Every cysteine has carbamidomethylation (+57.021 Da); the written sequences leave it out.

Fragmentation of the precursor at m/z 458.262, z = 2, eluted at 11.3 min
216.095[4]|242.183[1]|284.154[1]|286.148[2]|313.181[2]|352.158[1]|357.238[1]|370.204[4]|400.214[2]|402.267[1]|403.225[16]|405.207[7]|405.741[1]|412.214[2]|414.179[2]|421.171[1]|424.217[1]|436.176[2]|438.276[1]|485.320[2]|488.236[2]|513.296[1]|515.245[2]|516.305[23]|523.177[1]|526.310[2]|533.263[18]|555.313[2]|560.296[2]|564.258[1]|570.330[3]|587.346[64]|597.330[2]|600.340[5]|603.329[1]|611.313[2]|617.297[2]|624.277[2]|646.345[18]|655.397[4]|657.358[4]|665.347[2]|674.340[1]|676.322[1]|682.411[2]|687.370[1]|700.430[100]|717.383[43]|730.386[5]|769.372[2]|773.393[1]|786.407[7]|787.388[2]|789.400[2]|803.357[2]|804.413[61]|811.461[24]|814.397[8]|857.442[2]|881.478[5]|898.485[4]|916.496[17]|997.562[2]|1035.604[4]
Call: SQIALGQAK - 0.99
Modified residues: none
Calculated mass: 914.5185 Da
Cleavages seen: 4 of 8
Source protein: Coatomer subunit epsilon (PDIGIT_LOCUS5408, A0A9W4UAJ2)
Protein positions: 48-56
Order taken from the database: S1-Q2, G6-K9
Ions assigned: 216.095 [b(2)], 313.181 [internal QIA], 370.204 [internal ALGQ], 400.214 [b(4)], 403.225 [y(4)], 513.296 [b(5)], 516.305 [y(5)], 587.346 [y(6)], 700.430 [y(7)], 811.461 [y(8)-NH3]

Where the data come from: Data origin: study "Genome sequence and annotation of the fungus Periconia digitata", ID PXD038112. The sample was prepared from Periconia digitata. Experimental condition: strain: Y3 (CNCM I-4278); material: mycelium. Proteins were subjected to digestion with trypsin. MS instrument: timsTOF Pro.